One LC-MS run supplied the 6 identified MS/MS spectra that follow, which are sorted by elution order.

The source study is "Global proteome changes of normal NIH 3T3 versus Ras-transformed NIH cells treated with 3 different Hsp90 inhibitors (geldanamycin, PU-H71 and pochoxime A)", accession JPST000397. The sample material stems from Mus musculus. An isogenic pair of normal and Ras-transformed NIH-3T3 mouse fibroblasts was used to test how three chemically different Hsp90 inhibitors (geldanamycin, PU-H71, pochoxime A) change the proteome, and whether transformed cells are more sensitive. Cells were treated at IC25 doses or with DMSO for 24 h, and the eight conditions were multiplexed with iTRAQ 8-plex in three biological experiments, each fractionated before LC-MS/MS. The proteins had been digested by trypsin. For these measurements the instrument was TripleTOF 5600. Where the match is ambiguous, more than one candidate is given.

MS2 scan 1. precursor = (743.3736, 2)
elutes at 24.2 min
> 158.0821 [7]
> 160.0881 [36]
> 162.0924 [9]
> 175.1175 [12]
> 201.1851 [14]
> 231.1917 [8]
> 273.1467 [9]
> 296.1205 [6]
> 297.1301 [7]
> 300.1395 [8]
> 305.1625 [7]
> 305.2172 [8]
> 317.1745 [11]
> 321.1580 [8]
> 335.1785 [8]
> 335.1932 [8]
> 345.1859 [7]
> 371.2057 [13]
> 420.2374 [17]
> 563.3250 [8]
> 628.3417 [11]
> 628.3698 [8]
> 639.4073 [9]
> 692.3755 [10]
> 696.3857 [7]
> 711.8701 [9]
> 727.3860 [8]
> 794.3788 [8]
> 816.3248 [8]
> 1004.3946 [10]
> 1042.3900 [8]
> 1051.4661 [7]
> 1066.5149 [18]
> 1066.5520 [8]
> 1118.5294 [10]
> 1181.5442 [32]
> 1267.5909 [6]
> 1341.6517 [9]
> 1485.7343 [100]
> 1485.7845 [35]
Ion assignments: y1 (175.1175) | y2-NH3 (305.1625) | b1 (420.2374) | y4 (563.3250) | y5 (692.3755) | b5 (794.3788) | b7 (1051.4661) | y9 (1066.5149) | precursor (1485.7343)
Hits: {"[iTRAQ8plex]-DSATDEQLFR": "99%"}
Molecular formula: C56[13C]7H100N17[15N]O23; Precursor mass error: -5.9 ppm; Residues whose order the peaks leave open: S2-D5, L8-F9

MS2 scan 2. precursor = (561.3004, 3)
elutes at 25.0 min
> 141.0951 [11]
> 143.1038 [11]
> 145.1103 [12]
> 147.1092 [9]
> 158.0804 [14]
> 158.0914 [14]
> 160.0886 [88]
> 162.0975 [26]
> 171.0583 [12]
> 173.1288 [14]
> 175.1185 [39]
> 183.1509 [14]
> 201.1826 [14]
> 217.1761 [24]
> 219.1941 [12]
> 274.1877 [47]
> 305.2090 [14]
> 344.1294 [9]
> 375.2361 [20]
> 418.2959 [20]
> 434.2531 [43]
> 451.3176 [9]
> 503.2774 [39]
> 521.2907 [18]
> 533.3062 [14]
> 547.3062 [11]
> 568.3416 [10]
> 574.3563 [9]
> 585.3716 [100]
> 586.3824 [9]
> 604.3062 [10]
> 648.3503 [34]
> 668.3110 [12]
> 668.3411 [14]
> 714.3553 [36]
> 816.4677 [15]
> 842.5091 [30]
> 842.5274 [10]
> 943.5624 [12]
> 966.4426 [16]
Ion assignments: y1-NH3 (158.0914) | y1 (175.1185) | y2 (274.1877) | y3 (375.2361) | b1 (434.2531) | b2-H2O (503.2774) | b2 (521.2907) | y5-NH3 (568.3416) | y5 (585.3716) | b3 (668.3110) | y8 (842.5091) | y9 (943.5624) | b7-H2O (966.4426)
Hits: {"[iTRAQ8plex]-ESM[Oxidation]ATGSIPITVR": "90%"}
Molecular formula: C64[13C]7H124N19[15N]O24S; Precursor mass error: -13.6 ppm; Residues whose order the peaks leave open: G6-I8, P9-I10

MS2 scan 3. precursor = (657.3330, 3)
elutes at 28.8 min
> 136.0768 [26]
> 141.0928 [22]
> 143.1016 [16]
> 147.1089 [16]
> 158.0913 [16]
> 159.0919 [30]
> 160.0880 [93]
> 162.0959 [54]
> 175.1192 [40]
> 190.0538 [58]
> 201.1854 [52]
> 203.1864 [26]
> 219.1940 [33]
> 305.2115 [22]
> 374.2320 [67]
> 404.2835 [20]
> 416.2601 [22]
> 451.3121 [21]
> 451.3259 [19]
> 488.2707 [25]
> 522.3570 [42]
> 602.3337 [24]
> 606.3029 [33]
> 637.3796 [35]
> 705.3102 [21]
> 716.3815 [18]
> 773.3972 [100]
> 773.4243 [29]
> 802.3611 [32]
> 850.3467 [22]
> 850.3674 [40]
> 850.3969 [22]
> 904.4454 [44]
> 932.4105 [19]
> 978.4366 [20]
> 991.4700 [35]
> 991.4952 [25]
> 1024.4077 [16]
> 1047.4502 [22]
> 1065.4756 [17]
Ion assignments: b1 (190.0538) | tag ion (305.2115) | y2 (522.3570) | y3 (637.3796) | b8 (1024.4077)
Hits: {"[Acetyl]-M[Oxidation]EESGFREPVLDAK[iTRAQ8plex]": "90%"}
Molecular formula: C78[13C]7H136N21[15N]O29S; Precursor mass error: +0.1 ppm; Residues whose order the peaks leave open: E2-E8, P9-L11, A13-K14

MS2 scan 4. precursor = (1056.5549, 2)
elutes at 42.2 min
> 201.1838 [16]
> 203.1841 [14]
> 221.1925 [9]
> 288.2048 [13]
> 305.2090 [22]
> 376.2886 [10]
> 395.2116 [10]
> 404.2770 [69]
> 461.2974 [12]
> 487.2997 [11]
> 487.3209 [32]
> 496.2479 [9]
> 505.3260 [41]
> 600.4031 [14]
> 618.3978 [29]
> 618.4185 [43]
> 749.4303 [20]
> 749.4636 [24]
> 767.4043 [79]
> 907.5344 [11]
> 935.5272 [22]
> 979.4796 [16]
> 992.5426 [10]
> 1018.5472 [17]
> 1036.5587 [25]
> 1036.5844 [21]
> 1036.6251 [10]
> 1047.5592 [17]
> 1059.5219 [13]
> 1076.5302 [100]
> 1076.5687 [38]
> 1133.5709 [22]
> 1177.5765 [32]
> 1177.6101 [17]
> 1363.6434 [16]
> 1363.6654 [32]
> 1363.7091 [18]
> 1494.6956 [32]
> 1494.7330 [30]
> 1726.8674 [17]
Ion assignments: tag ion (305.2090) | a1 (376.2886) | y3 (395.2116) | b1 (404.2770) | b2-H2O (487.3209) | b2 (505.3260) | b3-H2O (600.4031) | b3 (618.4185) | b4 (749.4636) | y7 (767.4043) | a5 (907.5344) | b5 (935.5272) | y9 (979.4796) | b6 (1036.5844) | precursor-H2O^2 (1047.5592) | y10-NH3 (1059.5219) | y10 (1076.5302) | y11 (1177.5765) | y12 (1363.6654) | y13 (1494.6956)
Hits: {"[iTRAQ8plex]-VTIMWTPPDSVVSGYR": "99%"}
Molecular formula: C89[13C]7H150N23[15N]O27S; Precursor mass error: -3.6 ppm; Residues whose order the peaks leave open: P8-D9, S10-S13, G14-R16

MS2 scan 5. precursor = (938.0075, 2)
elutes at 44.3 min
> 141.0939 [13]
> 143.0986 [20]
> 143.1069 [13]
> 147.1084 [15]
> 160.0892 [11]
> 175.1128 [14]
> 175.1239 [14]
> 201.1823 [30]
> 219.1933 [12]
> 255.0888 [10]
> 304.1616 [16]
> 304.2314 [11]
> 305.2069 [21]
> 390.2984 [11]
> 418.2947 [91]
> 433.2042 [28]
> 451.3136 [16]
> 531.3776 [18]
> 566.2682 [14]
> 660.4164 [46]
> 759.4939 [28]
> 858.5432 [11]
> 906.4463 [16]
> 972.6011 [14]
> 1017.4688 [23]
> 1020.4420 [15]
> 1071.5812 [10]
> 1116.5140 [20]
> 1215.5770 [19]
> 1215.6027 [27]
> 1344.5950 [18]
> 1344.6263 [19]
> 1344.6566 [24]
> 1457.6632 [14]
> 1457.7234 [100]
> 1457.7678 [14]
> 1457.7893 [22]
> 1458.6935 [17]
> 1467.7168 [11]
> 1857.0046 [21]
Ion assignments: y2 (304.1616) | a1 (390.2984) | b1 (418.2947) | y3 (433.2042) | b2 (531.3776) | b3 (660.4164) | b4 (759.4939) | b5 (858.5432) | b6 (972.6011) | y8 (1017.4688) | y9 (1116.5140) | y10 (1215.6027) | y11 (1344.6263) | y12 (1457.7234)
Hits: {"[iTRAQ8plex]-ILEVVNQVQDEER": "99%"}
Molecular formula: C73[13C]7H135N22[15N]O28; Precursor mass error: -2.5 ppm; Residues whose order the peaks leave open: Q7-D10, E12-R13

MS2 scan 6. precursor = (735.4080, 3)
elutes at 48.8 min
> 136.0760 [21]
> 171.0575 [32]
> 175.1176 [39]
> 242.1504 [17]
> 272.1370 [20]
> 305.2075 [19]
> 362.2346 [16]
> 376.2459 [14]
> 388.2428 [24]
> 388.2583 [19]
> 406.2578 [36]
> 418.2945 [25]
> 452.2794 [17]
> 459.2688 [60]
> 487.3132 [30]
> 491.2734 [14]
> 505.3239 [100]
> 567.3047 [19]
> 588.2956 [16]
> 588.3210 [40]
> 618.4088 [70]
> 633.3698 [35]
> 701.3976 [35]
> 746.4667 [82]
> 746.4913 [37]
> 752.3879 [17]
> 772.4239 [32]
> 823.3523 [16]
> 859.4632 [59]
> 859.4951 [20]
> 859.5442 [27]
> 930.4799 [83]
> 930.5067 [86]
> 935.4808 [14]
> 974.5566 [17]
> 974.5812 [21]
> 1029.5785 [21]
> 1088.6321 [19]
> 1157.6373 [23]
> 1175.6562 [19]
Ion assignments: y1 (175.1176) | LQ internal (242.1504) | y2-NH3 (272.1370) | b1 (406.2578) | y4 (459.2688) | b2-H2O (487.3132) | b2 (505.3239) | y16^3 (567.3047) | y5 (588.3210) | b3 (618.4088) | y6 (701.3976) | b4 (746.4667) | y7 (772.4239) | y8 (859.4632) | b5 (859.5442) | y9 (930.5067) | b6 (974.5812) | y10 (1029.5785) | b7 (1088.6321) | b8-H2O (1157.6373) | b8 (1175.6562)
Hits: {"[iTRAQ8plex]-TVLQIDNSVASALEGINR": "99%"}
Molecular formula: C87[13C]7H162N27[15N]O32; Precursor mass error: -4.2 ppm; Residues whose order the peaks leave open: G15-N17